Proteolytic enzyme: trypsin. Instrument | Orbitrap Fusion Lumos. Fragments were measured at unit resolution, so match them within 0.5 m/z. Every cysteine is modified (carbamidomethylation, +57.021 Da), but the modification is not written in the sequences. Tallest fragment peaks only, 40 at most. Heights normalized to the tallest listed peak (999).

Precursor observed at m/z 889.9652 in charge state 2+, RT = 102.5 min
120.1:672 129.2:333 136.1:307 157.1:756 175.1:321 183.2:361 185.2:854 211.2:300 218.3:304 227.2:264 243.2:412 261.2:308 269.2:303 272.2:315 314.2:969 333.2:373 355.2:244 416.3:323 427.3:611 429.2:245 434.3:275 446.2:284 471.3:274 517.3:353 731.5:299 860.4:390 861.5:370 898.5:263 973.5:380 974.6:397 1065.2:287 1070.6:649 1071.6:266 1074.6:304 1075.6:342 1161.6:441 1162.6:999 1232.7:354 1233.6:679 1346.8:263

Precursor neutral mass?
Applying (m/z − 1.00728) × 2 yields 1777.916 Da.

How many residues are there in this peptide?
The peptide has 18 residues.

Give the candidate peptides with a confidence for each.
* AGFSALASTIETLAAAER: 99%

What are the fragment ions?
157.1,y1-H2O
120.1,immonium F
1161.6,y11
860.4,y8
973.5,y9
1232.7,y12
517.3,y5
129.2,b2
175.1,y1
1074.6,y10
731.5,y7
446.2,y4
434.3,b5
429.2,y4-NH3

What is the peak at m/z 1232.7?
m/z 1232.7 is assigned as y12, that is, the last 12 residues (ASTIETLAAAER), charge 1+.

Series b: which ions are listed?
b2 and b5.

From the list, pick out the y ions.
y1, y4, y5, y7, y8, y9, y10, y11 and y12.

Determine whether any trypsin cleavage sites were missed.
None were missed.